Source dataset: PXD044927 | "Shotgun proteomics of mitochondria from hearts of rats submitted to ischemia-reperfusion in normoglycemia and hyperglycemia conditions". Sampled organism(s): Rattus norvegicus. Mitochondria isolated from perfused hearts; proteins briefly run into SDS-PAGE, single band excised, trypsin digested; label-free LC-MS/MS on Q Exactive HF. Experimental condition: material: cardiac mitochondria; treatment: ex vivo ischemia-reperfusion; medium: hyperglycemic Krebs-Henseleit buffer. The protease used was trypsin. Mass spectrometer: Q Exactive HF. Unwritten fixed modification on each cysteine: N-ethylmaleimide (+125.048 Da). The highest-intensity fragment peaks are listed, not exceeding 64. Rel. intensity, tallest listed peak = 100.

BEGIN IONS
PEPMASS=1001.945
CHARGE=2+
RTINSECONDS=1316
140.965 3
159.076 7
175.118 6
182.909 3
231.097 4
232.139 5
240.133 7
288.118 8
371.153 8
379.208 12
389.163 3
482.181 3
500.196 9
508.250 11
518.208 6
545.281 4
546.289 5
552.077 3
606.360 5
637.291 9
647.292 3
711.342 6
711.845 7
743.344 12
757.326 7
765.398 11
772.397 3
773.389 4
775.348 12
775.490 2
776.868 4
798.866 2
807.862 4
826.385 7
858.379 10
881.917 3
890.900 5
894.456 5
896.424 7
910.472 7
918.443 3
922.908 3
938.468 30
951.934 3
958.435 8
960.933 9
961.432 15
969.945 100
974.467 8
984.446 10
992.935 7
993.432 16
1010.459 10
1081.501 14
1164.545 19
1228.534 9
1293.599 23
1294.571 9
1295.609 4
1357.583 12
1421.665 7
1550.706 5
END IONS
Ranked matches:
1. SAETEKEM(+15.99)ANMKEEFGR | 99%
PTMs: oxidation on M8; Elemental formula: C81H131N23O32S2; Monoisotopic mass: 2001.8772 Da; Share of listed intensity explained: 64%; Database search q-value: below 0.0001; Order not shown by the fragments: M11-K12
Fragment annotation:
159.076,b2
175.118,y1
231.097,int. ET
232.139,y2
288.118,b3
371.153,b4-H2O
379.208,y3
389.163,b4
500.196,b5-H2O
508.250,y4
518.208,b5
637.291,y5
711.342,y12-CH4SO^2
711.845,y12-CH4SO^2 isotope
743.344,y12^2
757.326,b7-H2O
775.348,b7
798.866,y13-H2O^2
807.862,y13^2
826.385,y14-CH4SO^2
858.379,y14^2
896.424,y7
922.908,y15^2
958.435,y16^2
969.945,p-CH4SO^2
992.935,p-H2O^2
993.432,p-H2O^2 isotope
1010.459,y8
1081.501,y9
1164.545,y10-CH4SO
1228.534,y10
1357.583,y11